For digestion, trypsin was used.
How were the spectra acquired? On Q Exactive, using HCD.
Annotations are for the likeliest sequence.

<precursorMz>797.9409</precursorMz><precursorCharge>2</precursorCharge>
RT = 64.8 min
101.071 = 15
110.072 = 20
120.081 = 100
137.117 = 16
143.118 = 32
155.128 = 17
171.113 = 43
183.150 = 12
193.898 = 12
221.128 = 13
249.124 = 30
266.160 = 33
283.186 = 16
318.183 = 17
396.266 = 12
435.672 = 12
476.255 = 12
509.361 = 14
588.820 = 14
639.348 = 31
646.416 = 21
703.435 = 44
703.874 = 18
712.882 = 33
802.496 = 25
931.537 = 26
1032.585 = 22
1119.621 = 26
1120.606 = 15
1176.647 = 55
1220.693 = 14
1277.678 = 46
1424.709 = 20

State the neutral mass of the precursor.
1593.867 Da [(m/z − 1.00728) × 2].

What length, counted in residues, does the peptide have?
15 residues in total.

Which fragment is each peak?
155.128 -> y1, 283.186 -> y2, 396.266 -> y3, 509.361 -> y4, 646.416 -> y5, 703.435 -> y6, 802.496 -> y7, 931.537 -> y8, 1032.585 -> y9, 1119.621 -> y10, 1176.647 -> y11, 588.820 -> y11^2, 1277.678 -> y12, 639.348 -> y12^2, 712.882 -> y13^2, 171.113 -> b2, 318.183 -> b3, 476.255 -> b5, 137.117 -> y1-H2O, 266.160 -> y2-NH3, 703.874 -> y13-H2O^2, 143.118 -> a2, 221.128 -> int. FT-CO, 249.124 -> int. FT, 101.071 -> immonium Q, 110.072 -> immonium H, 120.081 -> immonium F

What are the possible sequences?
VAFTGSTEVGHLIQK[Label:13C(6)15N(2)]
Certainty: 99%

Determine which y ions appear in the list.
y1, y2, y3, y4, y5, y6, y7, y8, y9, y10, y11, y12 and y13.

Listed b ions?
b2, b3 and b5.

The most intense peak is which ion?
m/z 120.081 is assigned as immonium F, that is, the immonium ion of phenylalanine.

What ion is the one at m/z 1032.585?
The ion y9 gives the peak at m/z 1032.585; it corresponds to the last 9 residues (TEVGHLIQK), charge 1+.